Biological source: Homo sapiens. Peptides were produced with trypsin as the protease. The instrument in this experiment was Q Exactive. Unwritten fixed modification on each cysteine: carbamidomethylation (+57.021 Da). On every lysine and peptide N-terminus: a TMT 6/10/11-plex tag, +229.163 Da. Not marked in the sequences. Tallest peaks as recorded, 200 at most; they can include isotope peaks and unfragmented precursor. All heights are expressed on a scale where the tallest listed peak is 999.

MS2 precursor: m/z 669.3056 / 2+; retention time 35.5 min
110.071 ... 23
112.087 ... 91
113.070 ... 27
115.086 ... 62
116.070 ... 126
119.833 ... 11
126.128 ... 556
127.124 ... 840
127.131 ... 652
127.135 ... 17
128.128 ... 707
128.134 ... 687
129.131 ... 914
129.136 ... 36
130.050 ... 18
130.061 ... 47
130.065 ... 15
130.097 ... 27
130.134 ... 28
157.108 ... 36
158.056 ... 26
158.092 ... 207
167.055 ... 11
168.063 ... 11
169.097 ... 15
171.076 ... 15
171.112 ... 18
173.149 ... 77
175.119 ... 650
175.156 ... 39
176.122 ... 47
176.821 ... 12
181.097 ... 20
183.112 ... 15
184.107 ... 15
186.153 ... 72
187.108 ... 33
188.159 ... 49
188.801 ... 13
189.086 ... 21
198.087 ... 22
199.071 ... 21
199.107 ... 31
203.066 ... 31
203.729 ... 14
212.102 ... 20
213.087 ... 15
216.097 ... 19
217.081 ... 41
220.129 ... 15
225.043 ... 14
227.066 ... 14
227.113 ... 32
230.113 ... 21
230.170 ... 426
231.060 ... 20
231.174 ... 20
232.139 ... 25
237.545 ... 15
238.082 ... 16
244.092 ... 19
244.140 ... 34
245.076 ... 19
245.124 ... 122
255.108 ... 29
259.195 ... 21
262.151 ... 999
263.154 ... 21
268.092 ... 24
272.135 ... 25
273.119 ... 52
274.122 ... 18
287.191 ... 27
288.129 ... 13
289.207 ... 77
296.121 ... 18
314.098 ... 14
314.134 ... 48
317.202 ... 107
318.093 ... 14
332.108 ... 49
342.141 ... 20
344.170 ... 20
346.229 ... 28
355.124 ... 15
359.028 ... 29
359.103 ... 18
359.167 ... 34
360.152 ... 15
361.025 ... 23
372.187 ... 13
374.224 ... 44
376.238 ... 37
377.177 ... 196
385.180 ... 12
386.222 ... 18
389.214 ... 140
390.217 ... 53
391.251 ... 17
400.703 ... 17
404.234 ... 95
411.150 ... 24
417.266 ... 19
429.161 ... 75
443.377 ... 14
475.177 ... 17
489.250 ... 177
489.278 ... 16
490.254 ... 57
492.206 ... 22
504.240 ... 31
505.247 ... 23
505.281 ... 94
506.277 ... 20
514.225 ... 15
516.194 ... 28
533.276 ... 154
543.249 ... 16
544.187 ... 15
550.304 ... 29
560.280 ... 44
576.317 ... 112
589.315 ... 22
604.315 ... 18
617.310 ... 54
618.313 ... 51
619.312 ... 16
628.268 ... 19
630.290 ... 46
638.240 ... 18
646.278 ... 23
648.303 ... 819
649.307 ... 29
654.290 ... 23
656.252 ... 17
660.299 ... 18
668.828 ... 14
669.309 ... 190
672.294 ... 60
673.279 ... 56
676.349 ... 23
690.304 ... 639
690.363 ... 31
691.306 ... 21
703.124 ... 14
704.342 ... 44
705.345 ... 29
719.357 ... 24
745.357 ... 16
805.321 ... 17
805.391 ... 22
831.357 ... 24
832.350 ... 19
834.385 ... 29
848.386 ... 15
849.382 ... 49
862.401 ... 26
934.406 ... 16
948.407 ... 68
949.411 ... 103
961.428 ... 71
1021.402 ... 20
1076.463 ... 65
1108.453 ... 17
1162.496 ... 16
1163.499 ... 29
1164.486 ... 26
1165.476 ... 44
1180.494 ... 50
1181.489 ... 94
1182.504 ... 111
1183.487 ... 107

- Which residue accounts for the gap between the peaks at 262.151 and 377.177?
  Delta = 115.026; match: aspartate (D) (residue mass 115.027).

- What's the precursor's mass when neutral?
  The m/z less the proton mass (1.00728), all multiplied by 2, is 1336.597 Da.

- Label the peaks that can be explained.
  y1 +R at 175.12, y2 +S at 262.15, y3 +D at 377.18, y4 +D at 492.21, y6 +PT at 690.30, y9 +SED at 1021.40, b1 +S at 317.20, b2 +S at 404.23, b3 +E at 533.28, b4 +D at 648.30, b5 +P at 745.36, b7 +TD at 961.43, b8 +D at 1076.46, b9 +S at 1163.50, y1-18 at 157.11, y1-17 at 158.09, y2-18 at 244.14, y2-17 at 245.12, y3-18 at 359.17, y3-17 at 360.15, y4-17 at 475.18, y6-18 at 672.29, y6-17 at 673.28, b2-18 at 386.22, b4-18 at 630.29, a1 at 289.21, a2 at 376.24, a3 at 505.28, prec-18(2+) at 660.30, internal PT-28 at 171.11, internal PT-18 at 181.10, internal SE-28 at 189.09, internal SE-18 at 199.07, internal PT at 199.11, internal DS at 203.07, internal DP at 213.09, internal SE at 217.08, internal ED-18 at 227.07, internal DD at 231.06, internal ED at 245.08, internal DPT-18 at 296.12, internal SED-18 at 314.10, internal DPT at 314.13, internal DDS at 318.09, internal SED at 332.11, internal SEDP at 429.16, internal PTDDS at 516.19, R-17 immonium at 112.09, whole tag at 230.17, reporter ion at 126.13, reporter ion at 127.12, reporter ion at 127.13, reporter ion at 127.14, reporter ion at 128.13, reporter ion at 128.13, reporter ion at 129.13, reporter ion at 129.14, reporter ion at 130.13, y1+i at 176.12, whole tag+i at 231.17, y2+i at 263.15, b4+i at 649.31, y6+i at 691.31

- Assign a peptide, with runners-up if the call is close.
  1) SSEDPTDDSR 99%

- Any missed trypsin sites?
  Count: 0.